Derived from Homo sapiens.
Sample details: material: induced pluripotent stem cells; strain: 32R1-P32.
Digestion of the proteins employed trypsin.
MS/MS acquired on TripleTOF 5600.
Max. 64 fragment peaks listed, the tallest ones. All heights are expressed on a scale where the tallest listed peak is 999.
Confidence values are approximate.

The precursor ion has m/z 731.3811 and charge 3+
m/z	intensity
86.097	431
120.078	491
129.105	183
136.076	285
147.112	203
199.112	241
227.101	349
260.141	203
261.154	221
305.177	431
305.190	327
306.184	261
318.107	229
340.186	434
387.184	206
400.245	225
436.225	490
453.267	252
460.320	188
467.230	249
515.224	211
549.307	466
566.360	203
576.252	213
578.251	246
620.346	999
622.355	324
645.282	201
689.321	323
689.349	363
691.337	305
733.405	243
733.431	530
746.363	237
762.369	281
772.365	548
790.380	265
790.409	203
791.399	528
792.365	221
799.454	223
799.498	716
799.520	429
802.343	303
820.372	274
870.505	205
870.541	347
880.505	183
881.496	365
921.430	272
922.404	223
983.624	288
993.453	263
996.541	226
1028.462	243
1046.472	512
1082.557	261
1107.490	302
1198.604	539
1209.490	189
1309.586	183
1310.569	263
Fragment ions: 799.50 = y7; 1046.47 = b9; 86.10 = immonium L/I; 870.54 = y8; 983.62 = y9; 136.08 = immonium Y; 820.37 = b7; 1028.46 = b9-H2O; 400.25 = y7++; 147.11 = y1; 260.14 = a2; 566.36 = internal-PEIIL; 460.32 = y4; 129.11 = y1-H2O
Shortlist:
* TWTLC(cam)GTPEYLAPEIILSK - 0.90
Modifications: carbamidomethylation on C5
Elemental formula: C101H158N22O30S
Theoretical neutral mass: 2191.1235 Da
Explained intensity: 22%
Bonds covered: 7 of 18
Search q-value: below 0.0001
Order taken from the database: T1-T7, P8-E9, P13-I15, I16-S18